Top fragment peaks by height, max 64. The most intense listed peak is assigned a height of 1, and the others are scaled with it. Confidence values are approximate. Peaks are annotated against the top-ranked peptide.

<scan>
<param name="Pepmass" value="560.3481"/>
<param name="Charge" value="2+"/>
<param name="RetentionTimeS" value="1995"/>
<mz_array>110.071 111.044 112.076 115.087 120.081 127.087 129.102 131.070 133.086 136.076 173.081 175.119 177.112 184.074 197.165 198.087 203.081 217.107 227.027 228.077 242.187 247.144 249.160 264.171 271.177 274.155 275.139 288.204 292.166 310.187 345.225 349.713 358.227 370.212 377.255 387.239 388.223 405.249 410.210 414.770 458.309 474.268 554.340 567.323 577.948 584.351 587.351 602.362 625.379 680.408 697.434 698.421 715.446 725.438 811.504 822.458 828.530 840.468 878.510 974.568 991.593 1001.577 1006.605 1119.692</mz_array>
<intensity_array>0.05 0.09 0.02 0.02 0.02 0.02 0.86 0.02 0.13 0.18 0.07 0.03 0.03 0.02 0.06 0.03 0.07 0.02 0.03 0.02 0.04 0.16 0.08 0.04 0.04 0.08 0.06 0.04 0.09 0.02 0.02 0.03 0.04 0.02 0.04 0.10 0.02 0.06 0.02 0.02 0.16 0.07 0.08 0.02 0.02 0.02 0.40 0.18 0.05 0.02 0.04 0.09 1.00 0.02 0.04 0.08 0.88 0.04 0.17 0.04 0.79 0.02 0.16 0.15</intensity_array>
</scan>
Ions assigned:
  288.204 y2 +RL
  458.309 y4 +AV
  587.351 y5 +E
  715.446 y6 +K
  358.227 y6(2+)
  828.530 y7 +I
  414.770 y7(2+)
  991.593 y8 +Y
  292.166 b2 +KY
  405.249 b3 +I
  271.177 y2-17
  697.434 y6-18
  698.421 y6-17
  349.713 y6-17(2+)
  811.504 y7-17
  974.568 y8-17
  274.155 b2-18
  275.139 b2-17
  387.239 b3-18
  388.223 b3-17
  264.171 a2
  377.255 a3
  1119.692 parent
  242.187 internal IK
  136.076 immonium Y
Best hit: KYIKEAVRL [0.85] / KYLKEIRAV [0.15]
PTMs: none
Calculated monoisotopic mass: 1118.6812 Da
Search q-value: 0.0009
Source protein: FERM domain-containing protein 6 (FRMD6, Q96NE9)
Protein positions: 218-226
Species: Homo sapiens
Observed mass: 1118.682 Da

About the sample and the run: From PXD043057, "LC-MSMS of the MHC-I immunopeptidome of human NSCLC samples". Sample source (organism): Homo sapiens. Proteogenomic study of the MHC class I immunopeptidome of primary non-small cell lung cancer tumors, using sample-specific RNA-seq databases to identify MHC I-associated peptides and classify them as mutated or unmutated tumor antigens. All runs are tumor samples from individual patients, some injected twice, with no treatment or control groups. Sample details: material: lung tumor tissue; clinical group: non-small cell lung carcinoma; extract: MHC class I immunoprecipitation (W6/32), eluted peptides. Enzyme field: none; sample not digested. For these measurements the instrument was orbitrap.